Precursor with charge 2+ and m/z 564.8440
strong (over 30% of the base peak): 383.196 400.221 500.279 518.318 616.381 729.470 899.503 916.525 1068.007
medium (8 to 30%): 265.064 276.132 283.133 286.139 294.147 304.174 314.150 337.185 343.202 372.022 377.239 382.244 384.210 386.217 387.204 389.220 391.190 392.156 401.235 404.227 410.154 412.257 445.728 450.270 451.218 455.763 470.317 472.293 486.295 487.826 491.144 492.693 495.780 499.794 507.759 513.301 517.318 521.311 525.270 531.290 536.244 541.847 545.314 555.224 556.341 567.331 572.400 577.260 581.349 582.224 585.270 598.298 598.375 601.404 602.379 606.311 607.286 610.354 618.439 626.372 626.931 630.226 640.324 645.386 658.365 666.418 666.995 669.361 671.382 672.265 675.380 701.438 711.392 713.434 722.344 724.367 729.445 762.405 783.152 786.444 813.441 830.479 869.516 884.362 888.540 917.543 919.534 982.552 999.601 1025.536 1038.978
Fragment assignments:
  400.221 y4+
  513.301 y5+
  916.525 y8+
  616.381 b5+
  729.470 b6+
  286.139 y3-NH3+
  383.196 y4-NH3+
  899.503 y8-NH3+
  499.794 y9-NH3++
  598.375 b5-H2O+
  389.220 int(QFL)
  404.227 int(KQF)
Best candidate: IVKQFLPNGL (confidence 0.90)
Chemical formula: C54H89N13O13; Calculated monoisotopic mass: 1127.6703 Da; Share of listed intensity explained: 27%; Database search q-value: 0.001; Taxon: Brucella abortus

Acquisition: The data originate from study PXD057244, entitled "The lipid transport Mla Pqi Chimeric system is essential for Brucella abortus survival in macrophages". The sample analysed here came from Brucella abortus. The protease here was trypsin. Acquisition instrument: timsTOF Pro.